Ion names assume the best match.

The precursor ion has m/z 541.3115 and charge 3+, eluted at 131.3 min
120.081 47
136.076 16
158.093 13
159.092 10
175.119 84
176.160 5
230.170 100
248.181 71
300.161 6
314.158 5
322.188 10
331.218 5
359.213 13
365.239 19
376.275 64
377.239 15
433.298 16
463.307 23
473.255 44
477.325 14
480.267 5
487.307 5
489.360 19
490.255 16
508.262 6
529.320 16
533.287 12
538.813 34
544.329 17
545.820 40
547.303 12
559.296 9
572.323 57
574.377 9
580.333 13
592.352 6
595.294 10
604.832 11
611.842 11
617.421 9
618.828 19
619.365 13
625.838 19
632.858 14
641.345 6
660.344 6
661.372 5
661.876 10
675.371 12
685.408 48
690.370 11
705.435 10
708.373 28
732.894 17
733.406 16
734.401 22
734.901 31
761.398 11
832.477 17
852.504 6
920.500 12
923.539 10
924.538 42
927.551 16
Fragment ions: 175.119 is y1 +R; 331.218 is y2 +R; 359.213 is b1 +[TMT6plex]-E; 473.255 is b2 +N; 572.323 is b3 +V; 685.408 is b4 +L; 832.477 is b5 +F; 158.093 is y1-NH3; 559.296 is y5-NH3; 660.344 is y6-NH3; 920.500 is y8-NH3; 927.551 is b6-H2O; 544.329 is a3; 120.081 is F immonium; 230.170 is cleaved tag
ID: [TMT6plex]-ENVLFLTSGTRR
ID confidence: 0.99
Runners-up: -
Modified residues: a TMT 6/10/11-plex tag on the N-terminus
Formula: C68[13C]4H121N20[15N]O21
Matched intensity: 38%
Backbone bonds with an ion: 7 of 11
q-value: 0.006
Protein match: Ensconsin (MAP7, Q14244)
Taxon: Homo sapiens
Observed mass: 1620.913 Da
Residues whose order the peaks leave open: L6-T10

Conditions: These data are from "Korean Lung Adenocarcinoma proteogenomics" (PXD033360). Taxonomy: Homo sapiens. Conditions of this sample: material: lung tissue; clinical group: never-smoker lung adenocarcinoma without EGFR or ALK alteration; extract: tryptic peptides, high-pH reversed-phase fraction, global proteome; fraction: 13. Digestion was done with trypsin. Instrument = Q Exactive; fragmentation = HCD.